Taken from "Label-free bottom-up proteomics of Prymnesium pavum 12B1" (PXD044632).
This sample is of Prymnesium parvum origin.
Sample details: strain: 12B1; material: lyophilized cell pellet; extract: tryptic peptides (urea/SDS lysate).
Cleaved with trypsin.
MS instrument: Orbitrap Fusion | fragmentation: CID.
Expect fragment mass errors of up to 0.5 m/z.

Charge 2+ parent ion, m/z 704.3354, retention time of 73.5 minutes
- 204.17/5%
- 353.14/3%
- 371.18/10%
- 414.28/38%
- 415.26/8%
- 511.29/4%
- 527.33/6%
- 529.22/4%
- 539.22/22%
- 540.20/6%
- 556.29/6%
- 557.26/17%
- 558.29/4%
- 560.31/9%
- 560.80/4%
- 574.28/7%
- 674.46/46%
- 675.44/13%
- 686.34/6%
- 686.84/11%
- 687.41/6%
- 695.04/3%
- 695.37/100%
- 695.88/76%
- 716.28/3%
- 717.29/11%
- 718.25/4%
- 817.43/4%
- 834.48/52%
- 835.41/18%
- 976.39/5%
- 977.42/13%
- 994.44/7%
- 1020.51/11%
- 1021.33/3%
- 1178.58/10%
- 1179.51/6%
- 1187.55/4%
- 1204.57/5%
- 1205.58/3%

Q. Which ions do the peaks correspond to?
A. 204.17 [y2], 371.18 [b4-NH3], 414.28 [y4], 415.26 [y4 isotope], 556.29 [b5-H2O], 557.26 [b5-NH3], 558.29 [b5-NH3 isotope], 560.31 [y5-NH3], 574.28 [b5], 674.46 [y6], 675.44 [y6 isotope], 695.37 [p-H2O++], 716.28 [b6-H2O], 717.29 [b6-NH3], 718.25 [b6-NH3 isotope], 817.43 [y7-NH3], 834.48 [y7], 835.41 [y7 isotope], 976.39 [b8-H2O], 977.42 [b8-NH3], 994.44 [b8], 1020.51 [y8], 1021.33 [y8 isotope], 1178.58 [y10], 1179.51 [y10 isotope], 1187.55 [b10-NH3], 1204.57 [b10], 1205.58 [b10 isotope]

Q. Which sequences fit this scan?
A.
  QTGTWC[+57.0215]PYPIGK [secure]